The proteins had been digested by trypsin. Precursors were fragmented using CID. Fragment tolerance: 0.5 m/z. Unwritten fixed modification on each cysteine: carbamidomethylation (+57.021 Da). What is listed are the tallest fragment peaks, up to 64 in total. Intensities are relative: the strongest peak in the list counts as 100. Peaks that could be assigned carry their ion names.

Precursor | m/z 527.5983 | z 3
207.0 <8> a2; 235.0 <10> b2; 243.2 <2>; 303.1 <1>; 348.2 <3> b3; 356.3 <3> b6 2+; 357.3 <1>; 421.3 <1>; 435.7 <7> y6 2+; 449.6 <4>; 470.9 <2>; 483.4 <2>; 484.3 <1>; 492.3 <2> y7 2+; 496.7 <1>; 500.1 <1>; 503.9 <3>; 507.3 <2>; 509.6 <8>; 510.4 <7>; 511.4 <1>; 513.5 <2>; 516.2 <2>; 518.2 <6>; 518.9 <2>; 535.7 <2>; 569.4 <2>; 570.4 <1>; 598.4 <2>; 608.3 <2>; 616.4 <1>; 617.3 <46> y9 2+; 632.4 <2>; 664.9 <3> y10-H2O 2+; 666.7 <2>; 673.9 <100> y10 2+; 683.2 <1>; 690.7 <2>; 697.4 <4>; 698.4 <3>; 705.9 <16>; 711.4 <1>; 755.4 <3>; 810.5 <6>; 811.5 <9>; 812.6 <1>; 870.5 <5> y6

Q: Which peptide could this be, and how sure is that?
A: AYLYSLPYHYYK, 0.99